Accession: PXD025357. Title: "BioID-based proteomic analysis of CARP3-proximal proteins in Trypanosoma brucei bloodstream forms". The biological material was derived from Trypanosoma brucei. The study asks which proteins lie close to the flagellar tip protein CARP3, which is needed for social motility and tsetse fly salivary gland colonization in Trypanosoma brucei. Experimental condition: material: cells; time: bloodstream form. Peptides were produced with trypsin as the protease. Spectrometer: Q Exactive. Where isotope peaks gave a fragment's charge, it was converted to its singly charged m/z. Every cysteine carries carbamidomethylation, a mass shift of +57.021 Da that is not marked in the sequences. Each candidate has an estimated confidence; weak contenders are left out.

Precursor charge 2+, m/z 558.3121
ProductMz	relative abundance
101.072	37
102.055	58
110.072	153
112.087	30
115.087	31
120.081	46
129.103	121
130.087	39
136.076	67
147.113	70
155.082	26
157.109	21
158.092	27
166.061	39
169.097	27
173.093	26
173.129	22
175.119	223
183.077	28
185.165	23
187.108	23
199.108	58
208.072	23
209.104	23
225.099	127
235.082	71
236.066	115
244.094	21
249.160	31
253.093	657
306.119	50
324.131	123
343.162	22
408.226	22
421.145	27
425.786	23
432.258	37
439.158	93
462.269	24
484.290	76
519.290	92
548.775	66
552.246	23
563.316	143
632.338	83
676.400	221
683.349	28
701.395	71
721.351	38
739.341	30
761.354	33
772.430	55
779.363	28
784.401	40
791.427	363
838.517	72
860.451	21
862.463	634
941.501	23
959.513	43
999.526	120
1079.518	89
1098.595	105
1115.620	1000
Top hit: RVIDNLTER (90%)
Chemical formula: C46H82N16O16; Calculated monoisotopic mass: 1114.6095 Da; Mass error: +0.2 ppm; Explained intensity: 26%; Bonds covered: 4 of 8; Source protein: Kinesin-like protein (Tb08.26A17.630, Q57XC6); Species: Trypanosoma brucei
Assigned peaks: immonium E (102.06), immonium R-NH3 (112.09), y1-H2O+ (157.11), y1-NH3+ (158.09), y1+ (175.12), b4+ (484.29), y5+ (632.34), y7+ (860.45), b8+ (941.50), y8+ (959.51), precursor+ (1115.62)